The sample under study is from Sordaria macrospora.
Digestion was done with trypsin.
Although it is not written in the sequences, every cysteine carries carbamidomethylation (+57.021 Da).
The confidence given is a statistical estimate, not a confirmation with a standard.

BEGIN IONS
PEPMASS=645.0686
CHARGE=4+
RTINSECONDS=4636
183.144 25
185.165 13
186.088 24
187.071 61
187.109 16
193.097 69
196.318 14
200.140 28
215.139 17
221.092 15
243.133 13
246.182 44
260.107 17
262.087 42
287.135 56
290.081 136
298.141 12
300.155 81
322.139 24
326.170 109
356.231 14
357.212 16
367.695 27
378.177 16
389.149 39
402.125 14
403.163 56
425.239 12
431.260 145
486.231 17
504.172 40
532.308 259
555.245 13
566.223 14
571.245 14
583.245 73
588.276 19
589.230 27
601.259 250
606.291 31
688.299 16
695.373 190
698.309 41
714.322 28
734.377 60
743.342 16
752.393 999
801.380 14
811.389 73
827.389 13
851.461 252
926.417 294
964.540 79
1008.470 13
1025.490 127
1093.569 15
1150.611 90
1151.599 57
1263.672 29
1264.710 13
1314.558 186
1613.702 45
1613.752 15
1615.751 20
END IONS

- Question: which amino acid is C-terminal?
  Lysine [K].

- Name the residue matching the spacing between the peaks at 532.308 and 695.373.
  The spacing comes out at 163.065. That corresponds to tyrosine (Y), residue mass 163.063.

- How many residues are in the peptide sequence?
  The peptide has 24 residues.

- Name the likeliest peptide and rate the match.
  AKGDNDPLDVCEIGELVGYTGQVK
ID confidence: 0.99

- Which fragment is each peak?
  y7 752.39, b9 926.42, y5 532.31, y8 851.46, b6 601.26, y6 695.37, b12 1314.56, y4 431.26, int(CE) 290.08, b10 1025.49, int(DPL) 326.17, y11 1150.61, int(EIG) 300.16, y9 964.54, b8 811.39, b6-H2O 583.25, int(GY-CO) 193.10, int(GE) 187.07, y7-H2O 734.38, int(TGQ) 287.14, int(CEI) 403.16, b15 1613.70, y2 246.18, int(CE-CO) 262.09, b7 698.31, int(DVCE) 504.17, int(VCE) 389.15, y12 1263.67, b2 200.14, b13^2+ 714.32, y7-H2O^2+ 367.70, int(GQ) 186.09, int(GYT) 322.14, b5 486.23, int(VC) 260.11, int(EI-CO) 215.14, y3-NH3 357.21, int(GY) 221.09, y10 1093.57, int(GDND) 402.13, y3-H2O 356.23, b10-NH3 1008.47, int(EI) 243.13, int(PLDV) 425.24

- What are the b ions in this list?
  b2, b5, b6, b7, b8, b9, b10, b12, b13 and b15.

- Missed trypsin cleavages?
  Yes: after K2 (1 in all).

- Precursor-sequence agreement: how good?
  Computed m/z 645.0680, giving +1.0 ppm error.

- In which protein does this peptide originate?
  Inorganic pyrophosphatase (SMACR_00229, A0A8S9A903), residues 204 to 227.